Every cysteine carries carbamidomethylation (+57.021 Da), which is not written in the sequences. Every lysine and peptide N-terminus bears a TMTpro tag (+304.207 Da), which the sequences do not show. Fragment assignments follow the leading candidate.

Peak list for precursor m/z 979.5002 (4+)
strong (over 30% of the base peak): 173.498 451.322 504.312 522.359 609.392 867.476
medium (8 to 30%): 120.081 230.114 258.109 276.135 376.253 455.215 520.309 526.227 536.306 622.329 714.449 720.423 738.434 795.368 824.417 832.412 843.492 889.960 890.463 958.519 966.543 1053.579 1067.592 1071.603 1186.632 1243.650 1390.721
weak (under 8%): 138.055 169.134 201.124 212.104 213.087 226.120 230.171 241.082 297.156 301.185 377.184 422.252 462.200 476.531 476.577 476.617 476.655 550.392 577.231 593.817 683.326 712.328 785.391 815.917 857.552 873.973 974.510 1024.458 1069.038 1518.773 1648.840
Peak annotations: 451.322 = y1, 504.312 = b2, 522.359 = y2, 609.392 = y3, 867.476 = y5, 738.434 = y4, 958.519 = b6, 1067.592 = y7, 843.492 = b5, 120.081 = imm. F, 258.109 = int. QE, 1186.632 = b8, 1243.650 = b9, 714.449 = b4, 890.463 = y15(2+) iso1, 376.253 = b1, 276.135 = int. FQ, 455.215 = int. PLED, 1071.603 = b7, 1390.721 = b10, 889.960 = y15(2+), 966.543 = y6, 526.227 = int. PAGAND, 720.423 = y4-H2O, 230.114 = int. QT, 212.104 = int. QT-H2O, 683.326 = int. PLEDLD, 377.184 = int. FQT, 297.156 = int. PAGA, 201.124 = int. VT, 1069.038 = y18-H2O(2+), 226.120 = int. QP, 462.200 = int. GFQE, 1518.773 = b11
ID: AQPLEDLDGFQELFQTPAGANDSVTVEESAK
ID confidence: very high
Modifications: only the fixed ones
Molecular formula: C159[13C]14H270N38[15N]4O60
Error: -0.0 ppm
Bonds covered: 18 of 30
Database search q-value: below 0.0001
Protein match: Proliferation marker protein Ki-67 (Mki67, E9PVX6)
Location: 1320-1350
Species: Mus musculus
Measured neutral mass: 3913.972 Da

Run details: The origin of the sample is Mus musculus. Proteolytic enzyme: trypsin. Spectra from Orbitrap Fusion, fragmentation method HCD.